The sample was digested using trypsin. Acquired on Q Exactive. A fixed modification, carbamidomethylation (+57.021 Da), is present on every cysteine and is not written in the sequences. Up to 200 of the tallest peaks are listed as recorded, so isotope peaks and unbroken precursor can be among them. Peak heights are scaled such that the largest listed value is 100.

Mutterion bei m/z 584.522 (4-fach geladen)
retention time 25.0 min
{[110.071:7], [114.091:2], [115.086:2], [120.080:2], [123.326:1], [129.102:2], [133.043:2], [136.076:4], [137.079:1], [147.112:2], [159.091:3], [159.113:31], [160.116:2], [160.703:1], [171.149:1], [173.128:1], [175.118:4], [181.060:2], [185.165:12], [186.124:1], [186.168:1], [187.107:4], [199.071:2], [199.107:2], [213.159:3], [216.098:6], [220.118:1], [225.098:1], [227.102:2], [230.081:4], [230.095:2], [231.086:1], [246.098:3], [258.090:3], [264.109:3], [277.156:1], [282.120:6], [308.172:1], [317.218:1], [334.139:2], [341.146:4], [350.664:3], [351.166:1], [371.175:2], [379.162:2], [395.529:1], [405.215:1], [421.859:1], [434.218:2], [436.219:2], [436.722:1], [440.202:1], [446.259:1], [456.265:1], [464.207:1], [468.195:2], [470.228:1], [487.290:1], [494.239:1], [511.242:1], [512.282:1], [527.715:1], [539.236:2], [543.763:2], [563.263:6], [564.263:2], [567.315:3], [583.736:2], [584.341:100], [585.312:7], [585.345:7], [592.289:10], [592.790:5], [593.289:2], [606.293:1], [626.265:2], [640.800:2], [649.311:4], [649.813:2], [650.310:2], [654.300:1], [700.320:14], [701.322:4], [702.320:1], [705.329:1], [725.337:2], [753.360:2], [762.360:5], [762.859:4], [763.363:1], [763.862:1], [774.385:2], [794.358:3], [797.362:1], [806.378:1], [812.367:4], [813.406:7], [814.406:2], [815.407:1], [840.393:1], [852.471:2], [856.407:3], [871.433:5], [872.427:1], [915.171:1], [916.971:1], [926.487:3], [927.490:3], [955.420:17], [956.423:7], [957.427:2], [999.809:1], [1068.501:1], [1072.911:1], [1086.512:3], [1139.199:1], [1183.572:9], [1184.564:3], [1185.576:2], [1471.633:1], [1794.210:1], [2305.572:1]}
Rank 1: SVGSHWASPENPCLIHECVR - 99%
PTMs: only the fixed ones
Molecular formula: C99H151N31O31S2
Monoisotopic mass: 2334.0634 Da
Cleavages seen: 13 of 19
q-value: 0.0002
Measured neutral mass: 2334.059 Da
Peak identities:
imm(H): 110.071
imm(C(cam)): 133.043
imm(W): 159.091
a2: 159.113
a2 isotope: 160.116
y1: 175.118
b2: 187.107
internal PE-CO: 199.107
internal SH: 225.098
internal PE: 227.102
internal PC-CO: 230.095
internal PC: 258.090
internal GSH-H2O: 264.109
internal GSH: 282.120
internal PEN: 341.146
y5^2: 350.664
y5^2 isotope: 351.166
internal PCL: 371.175
y3: 434.218
y8^2: 543.763
y4: 563.263
y4 isotope: 564.263
y9^2: 592.289
y9^2 isotope: 592.790
y9^2 2nd isotope: 593.289
y10-NH3^2: 640.800
y10^2: 649.311
y10^2 isotope: 649.813
y10^2 2nd isotope: 650.310
b6: 654.300
y5: 700.320
y5 isotope: 701.322
y5 2nd isotope: 702.320
b7: 725.337
y12-H2O^2: 753.360
y12^2: 762.360
y12^2 isotope: 762.859
y12^2 2nd isotope: 763.363
y12^2 3rd isotope: 763.862
b8-H2O: 794.358
y13-NH3^2: 797.362
b8: 812.367
y6: 813.406
y6 isotope: 814.406
y6 2nd isotope: 815.407
y7: 926.487
y7 isotope: 927.490
y8-H2O: 1068.501
y8: 1086.512
y9: 1183.572